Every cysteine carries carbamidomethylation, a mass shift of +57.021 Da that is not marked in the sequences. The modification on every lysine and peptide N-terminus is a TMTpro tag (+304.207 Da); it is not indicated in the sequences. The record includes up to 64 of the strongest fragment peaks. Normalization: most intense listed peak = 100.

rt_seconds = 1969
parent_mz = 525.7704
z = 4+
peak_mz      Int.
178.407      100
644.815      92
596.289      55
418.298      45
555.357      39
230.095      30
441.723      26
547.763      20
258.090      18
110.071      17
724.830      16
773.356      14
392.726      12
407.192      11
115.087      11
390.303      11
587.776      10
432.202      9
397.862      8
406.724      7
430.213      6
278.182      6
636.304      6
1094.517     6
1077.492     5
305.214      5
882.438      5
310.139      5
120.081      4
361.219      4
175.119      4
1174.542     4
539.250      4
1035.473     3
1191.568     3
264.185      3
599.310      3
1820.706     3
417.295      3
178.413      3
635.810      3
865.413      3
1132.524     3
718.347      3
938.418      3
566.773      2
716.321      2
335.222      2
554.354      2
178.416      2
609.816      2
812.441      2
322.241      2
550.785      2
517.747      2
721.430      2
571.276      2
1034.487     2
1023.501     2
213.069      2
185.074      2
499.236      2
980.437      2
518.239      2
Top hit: LHPCPPPDFFRPCR
Probability: 0.99
Other contenders: none
Molecular formula: C89[13C]7H143N25[15N]2O22S2
Theoretical neutral mass: 2099.0518 Da
Share of listed intensity explained: 74%
Source protein: Nucleolar protein 6 (NOL6, Q9H6R4)
Location: 253-266
Organism: Homo sapiens
Neutral mass: 2099.052 Da
Order not shown by the fragments: F9-R11, P12-C13
Fragment matches: y1+ 175.119, y3+ 432.202, y6+ 882.438, y6++ 441.723, y7++ 499.236, y8+ 1094.517, y8++ 547.763, y9+ 1191.568, y9++ 596.289, y9+++ 397.862, y10++ 644.815, y10+++ 430.213, y11++ 724.830, y12++ 773.356, b1+ 418.298, b2+ 555.357, b2++ 278.182, b4+ 812.441, b4++ 406.724, b8++ 609.816, y4-NH3+ 571.276, y5-NH3+ 718.347, y6-NH3+ 865.413, y7-NH3+ 980.437, y8-NH3+ 1077.492, y8-NH3++ 539.250, y9-NH3+ 1174.542, y9-NH3++ 587.776, y10-H2O++ 635.810, y10-NH3++ 636.304, y11-NH3++ 716.321, a1+ 390.303, internal PC-CO 230.095, internal PC 258.090, internal PPD 310.139, internal PPPD 407.192, Imm-H 110.071, Imm-F 120.081, intact tag 305.214

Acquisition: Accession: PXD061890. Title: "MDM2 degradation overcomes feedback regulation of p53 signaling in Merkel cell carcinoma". Sample organism: Homo sapiens. Proteolysis was carried out with trypsin. Instrument and fragmentation method: Orbitrap Fusion Lumos, HCD.